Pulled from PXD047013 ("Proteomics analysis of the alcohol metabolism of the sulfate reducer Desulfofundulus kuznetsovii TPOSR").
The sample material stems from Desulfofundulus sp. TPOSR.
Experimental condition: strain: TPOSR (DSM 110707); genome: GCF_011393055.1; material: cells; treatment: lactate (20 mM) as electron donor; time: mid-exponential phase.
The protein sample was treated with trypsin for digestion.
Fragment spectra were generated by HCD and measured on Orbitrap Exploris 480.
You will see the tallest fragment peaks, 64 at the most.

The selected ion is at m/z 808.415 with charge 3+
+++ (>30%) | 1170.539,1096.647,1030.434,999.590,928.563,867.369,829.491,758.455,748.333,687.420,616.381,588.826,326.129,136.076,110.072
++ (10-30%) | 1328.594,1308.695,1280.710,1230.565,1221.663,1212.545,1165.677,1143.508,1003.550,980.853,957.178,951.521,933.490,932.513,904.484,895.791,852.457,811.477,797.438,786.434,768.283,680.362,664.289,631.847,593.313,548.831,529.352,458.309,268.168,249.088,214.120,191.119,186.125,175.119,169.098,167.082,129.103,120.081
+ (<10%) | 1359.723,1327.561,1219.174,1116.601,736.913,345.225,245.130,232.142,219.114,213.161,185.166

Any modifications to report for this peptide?
Yes, namely ammonia loss on N12.

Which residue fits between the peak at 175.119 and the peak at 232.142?
Measured gap 57.023 versus residue mass 57.021: a match to glycine (G).

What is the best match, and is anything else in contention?
MGHPESEVYLSN(-17.03)PAVAAASAILGR [probable]

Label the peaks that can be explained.
110.072 H immonium | 136.076 Y immonium | 169.098 int(PA) | 175.119 y1 | 214.120 int(AAA) | 232.142 y2 | 268.168 int(PAV) | 326.129 b3 | 345.225 y3 | 458.309 y4 | 529.352 y5 | 548.831 y12^2+ | 588.826 y13-NH3^2+ | 616.381 y6 | 631.847 y14-H2O^2+ | 664.289 b12^2+ | 687.420 y7 | 748.333 b14^2+ | 758.455 y8 | 811.477 y9-H2O | 829.491 y9 | 867.369 b8 | 928.563 y10 | 999.590 y11 | 1030.434 b9 | 1096.647 y12 | 1143.508 b10 | 1212.545 b11-H2O | 1230.565 b11 | 1280.710 y14 | 1327.561 b12

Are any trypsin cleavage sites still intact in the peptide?
Missed sites: 0.

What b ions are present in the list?
b3, b8, b9, b10, b11, b12 and b14.